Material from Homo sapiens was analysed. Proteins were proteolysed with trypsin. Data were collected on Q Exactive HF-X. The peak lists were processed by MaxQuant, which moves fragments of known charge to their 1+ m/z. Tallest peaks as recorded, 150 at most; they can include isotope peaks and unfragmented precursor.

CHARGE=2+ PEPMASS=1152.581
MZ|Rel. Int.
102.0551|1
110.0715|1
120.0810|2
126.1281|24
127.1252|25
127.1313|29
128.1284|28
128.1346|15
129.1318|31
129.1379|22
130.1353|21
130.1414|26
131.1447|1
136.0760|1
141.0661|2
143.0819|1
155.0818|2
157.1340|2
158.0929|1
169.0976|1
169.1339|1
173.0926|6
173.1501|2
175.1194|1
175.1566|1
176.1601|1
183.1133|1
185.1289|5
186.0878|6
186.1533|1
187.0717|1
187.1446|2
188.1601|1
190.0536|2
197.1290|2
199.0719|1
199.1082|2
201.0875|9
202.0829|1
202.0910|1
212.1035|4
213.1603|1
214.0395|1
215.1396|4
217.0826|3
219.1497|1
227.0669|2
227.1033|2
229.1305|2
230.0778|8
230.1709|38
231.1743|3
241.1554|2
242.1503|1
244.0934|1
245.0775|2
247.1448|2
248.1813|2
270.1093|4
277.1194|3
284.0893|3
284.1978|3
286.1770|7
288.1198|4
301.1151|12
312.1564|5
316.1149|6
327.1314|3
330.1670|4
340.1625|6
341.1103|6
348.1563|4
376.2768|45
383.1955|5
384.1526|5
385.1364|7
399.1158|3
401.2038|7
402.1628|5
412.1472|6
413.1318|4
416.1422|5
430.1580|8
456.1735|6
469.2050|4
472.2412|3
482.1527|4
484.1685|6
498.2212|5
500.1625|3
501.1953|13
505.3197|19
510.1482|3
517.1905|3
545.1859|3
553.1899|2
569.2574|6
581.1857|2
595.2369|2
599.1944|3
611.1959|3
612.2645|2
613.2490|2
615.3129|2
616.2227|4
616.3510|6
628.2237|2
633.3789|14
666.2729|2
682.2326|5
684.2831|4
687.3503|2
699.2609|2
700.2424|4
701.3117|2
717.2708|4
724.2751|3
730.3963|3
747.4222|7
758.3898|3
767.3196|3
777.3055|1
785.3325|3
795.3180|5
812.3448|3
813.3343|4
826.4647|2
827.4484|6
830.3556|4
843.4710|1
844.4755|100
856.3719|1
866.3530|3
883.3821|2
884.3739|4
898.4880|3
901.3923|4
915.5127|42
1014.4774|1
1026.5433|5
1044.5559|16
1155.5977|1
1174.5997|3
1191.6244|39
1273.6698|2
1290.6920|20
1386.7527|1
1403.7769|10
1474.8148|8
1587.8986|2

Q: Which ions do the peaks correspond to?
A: 376.2768: y1, 505.3197: y2, 633.3789: y3, 747.4222: y4, 844.4755: y5, 915.5127: y6, 1044.5559: y7, 1191.6244: y8, 1290.6920: y9, 1403.7769: y10, 1474.8148: y11, 1587.8986: y12, 201.0875: b2, 316.1149: b3, 430.1580: b4, 501.1953: b5, 616.2227: b6, 717.2708: b7, 830.3556: b8, 901.3923: b9, 1014.4774: b10, 616.3510: y3-NH3, 730.3963: y4-NH3, 826.4647: y5-H2O, 827.4484: y5-NH3, 898.4880: y6-NH3, 1026.5433: y7-H2O, 1174.5997: y8-NH3, 1273.6698: y9-NH3, 1386.7527: y10-NH3, 412.1472: b4-H2O, 413.1318: b4-NH3, 484.1685: b5-NH3, 599.1944: b6-NH3, 699.2609: b7-H2O, 700.2424: b7-NH3, 812.3448: b8-H2O, 813.3343: b8-NH3, 883.3821: b9-H2O, 884.3739: b9-NH3, 173.0926: a2, 288.1198: a3, 402.1628: a4, 157.1340: internal-LA-CO, 158.0929: internal-NA-CO, 169.0976: internal-AP, 185.1289: internal-LA, 186.0878: internal-NA, 187.0717: internal-AD, 187.1446: internal-TL-CO, 197.1290: internal-TL-H2O, 199.0719: internal-DT-H2O, 202.0829: internal-DN-CO, 212.1035: internal-PN, 213.1603: internal-LV, 215.1396: internal-TL, 217.0826: internal-DT, 219.1497: internal-VF-CO, 227.0669: internal-ED-H2O, 230.0778: internal-DN, 245.0775: internal-ED, 247.1448: internal-VF, 277.1194: internal-FE, 284.1978: internal-ALV, 286.1770: internal-TLA, 301.1151: internal-DNA, 312.1564: internal-DTL-H2O, 330.1670: internal-DTL, 340.1625: internal-PNQ, 348.1563: internal-FEA, 401.2038: internal-ADTL, 416.1422: internal-DNAD, 469.2050: internal-PNQE, 102.0551: immonium E, 120.0810: immonium F, 230.1709: tag ion, 126.1281: reporter, 127.1252: reporter, 127.1313: reporter, 128.1284: reporter, 128.1346: reporter, 129.1318: reporter, 129.1379: reporter, 130.1353: reporter, 130.1414: reporter, 131.1447: reporter, 202.0910: b2 isotope, 231.1743: tag ion isotope

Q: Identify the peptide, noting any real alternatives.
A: AEDNADTLALVFEAPNQEK[+229.1629]
Chance of being right: 0.99

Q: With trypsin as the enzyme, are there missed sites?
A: None were missed.

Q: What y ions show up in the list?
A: y1, y2, y3, y4, y5, y6, y7, y8, y9, y10, y11 and y12.